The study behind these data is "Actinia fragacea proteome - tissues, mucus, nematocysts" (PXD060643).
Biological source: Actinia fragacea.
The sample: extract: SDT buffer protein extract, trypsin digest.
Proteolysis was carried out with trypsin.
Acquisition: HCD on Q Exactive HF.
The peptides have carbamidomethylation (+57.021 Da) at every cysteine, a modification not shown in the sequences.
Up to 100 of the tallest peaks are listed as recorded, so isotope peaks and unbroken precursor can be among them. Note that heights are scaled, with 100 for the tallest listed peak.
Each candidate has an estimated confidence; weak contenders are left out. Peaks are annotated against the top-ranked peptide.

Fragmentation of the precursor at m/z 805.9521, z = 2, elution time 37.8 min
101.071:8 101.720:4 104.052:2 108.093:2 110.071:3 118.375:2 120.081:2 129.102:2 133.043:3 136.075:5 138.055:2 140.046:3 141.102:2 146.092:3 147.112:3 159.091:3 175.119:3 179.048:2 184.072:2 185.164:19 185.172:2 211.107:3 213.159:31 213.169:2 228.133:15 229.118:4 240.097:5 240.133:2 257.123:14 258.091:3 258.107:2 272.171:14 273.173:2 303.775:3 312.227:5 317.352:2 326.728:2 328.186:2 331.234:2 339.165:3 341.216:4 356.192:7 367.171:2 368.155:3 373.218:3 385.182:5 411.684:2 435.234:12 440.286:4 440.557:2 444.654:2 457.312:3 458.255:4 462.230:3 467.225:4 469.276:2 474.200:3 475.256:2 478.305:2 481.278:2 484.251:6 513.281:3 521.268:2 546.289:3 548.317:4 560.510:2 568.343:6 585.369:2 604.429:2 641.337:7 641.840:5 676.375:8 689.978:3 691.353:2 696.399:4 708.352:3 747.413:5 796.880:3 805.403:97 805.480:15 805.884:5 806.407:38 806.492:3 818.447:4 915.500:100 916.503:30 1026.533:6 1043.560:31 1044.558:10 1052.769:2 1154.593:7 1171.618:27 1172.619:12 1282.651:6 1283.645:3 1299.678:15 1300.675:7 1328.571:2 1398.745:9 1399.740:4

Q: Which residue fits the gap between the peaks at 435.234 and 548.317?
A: Taking the difference yields 113.083, in agreement with leucine or isoleucine (L/I), residue mass 113.084.

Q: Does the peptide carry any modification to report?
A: None.

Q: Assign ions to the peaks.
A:
175.12: y1 +R
272.17: y2 +P
435.23: y3 +Y
548.32: y4 +I
676.38: y5 +Q
747.41: y6 +A
818.45: y7 +A
915.50: y8 +P
458.26: y8^2+
1043.56: y9 +Q
1171.62: y10 +Q
1299.68: y11 +Q
1398.75: y12 +V
213.16: b2 +VI
312.23: b3 +V
440.29: b4 +Q
568.34: b5 +Q
696.40: b6 +Q
1026.53: y9-NH3
1154.59: y10-NH3
1282.65: y11-NH3
185.16: a2
228.13: internal-VQ
240.13: internal-PAA
257.12: internal-QQ
341.22: internal-IVQ
356.19: internal-VQQ
385.18: internal-QQQ
469.28: internal-IVQQ
481.28: internal-PAAQI
484.25: internal-VQQQ
101.07: Imm-Q
136.08: Imm-Y
273.17: y2 M+1
916.50: y8 M+1
1044.56: y9 M+1
1172.62: y10 M+1
1283.65: y11-NH3 M+1
1300.68: y11 M+1
1399.74: y12 M+1

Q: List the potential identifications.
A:
- VIVQQQPAAQIYPR (very strong)

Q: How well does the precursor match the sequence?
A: That is an error of -2.7 ppm, since the calculated m/z is 805.9543.